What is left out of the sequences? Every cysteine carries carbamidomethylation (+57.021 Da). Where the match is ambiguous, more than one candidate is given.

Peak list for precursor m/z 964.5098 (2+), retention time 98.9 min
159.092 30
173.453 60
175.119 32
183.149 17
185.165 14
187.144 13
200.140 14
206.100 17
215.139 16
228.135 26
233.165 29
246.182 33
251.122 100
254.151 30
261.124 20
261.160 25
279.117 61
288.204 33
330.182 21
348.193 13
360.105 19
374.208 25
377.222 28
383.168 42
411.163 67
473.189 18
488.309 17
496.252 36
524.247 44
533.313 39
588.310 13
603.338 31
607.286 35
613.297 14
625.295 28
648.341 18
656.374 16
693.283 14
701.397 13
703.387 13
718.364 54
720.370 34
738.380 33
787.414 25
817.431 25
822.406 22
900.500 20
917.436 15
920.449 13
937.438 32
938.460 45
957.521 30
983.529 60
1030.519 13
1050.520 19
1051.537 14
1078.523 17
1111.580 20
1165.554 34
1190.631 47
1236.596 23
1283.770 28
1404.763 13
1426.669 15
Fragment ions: 246.182 [y2], 360.105 [internal-N(deam)DE], 374.208 [internal-LPY], 383.168 [a4], 411.163 [b4], 473.189 [internal-N(deam)DEL], 488.309 [y4], 496.252 [a5], 524.247 [b5], 603.338 [y5], 607.286 [b6-H2O], 625.295 [b6], 718.364 [y6], 720.370 [b7-H2O], 738.380 [b7], 817.431 [y7], 1111.580 [b10], 1190.631 [y10], 1404.763 [y12]
Rank 1: GTDHITLPYIVN(deam)DELVK
Reliability: firm, 99%
Modified residues: deamidation on N12; Molecular formula: C87H138N20O29; Monoisotopic mass: 1926.9939 Da; Cleavages seen: 9 of 16; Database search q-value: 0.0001; Protein match: Urocanate hydratase (hutU, D5RDU2); Position in protein: 652-668; Organism: Fusobacterium nucleatum; Neutral mass: 1927.005 Da

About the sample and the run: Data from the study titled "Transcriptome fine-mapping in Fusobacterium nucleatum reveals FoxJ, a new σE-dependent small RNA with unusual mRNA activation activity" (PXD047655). The biological source of the sample is Fusobacterium nucleatum subsp. nucleatum ATCC 23726. Sample conditions: strain: ATCC 23726; material: cells; genome: NZ_CP028109.1. The digest was prepared with trypsin. Instrument = Orbitrap Fusion; fragmentation = HCD.